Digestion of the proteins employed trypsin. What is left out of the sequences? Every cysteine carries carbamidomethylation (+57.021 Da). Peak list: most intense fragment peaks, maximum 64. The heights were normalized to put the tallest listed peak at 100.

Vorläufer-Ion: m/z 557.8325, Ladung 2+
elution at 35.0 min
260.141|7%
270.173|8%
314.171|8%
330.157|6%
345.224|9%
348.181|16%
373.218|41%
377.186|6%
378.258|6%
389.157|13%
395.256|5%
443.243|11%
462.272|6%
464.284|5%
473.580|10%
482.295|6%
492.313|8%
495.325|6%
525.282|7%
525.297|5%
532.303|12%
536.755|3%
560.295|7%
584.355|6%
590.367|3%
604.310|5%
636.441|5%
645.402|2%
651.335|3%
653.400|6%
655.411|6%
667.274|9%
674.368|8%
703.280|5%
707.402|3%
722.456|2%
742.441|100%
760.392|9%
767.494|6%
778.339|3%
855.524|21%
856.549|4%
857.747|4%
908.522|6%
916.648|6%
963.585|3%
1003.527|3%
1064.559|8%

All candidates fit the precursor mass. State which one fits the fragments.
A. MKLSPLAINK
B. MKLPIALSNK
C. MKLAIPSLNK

B.

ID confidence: confident, 99%
Peaks accounted for: 348.18 = y3, 532.30 = y5, 645.40 = y6, 742.44 = y7, 855.52 = y8, 492.31 = y9(2+), 260.14 = b2, 373.22 = b3, 767.49 = b7, 345.22 = a3, 482.30 = int. PIALS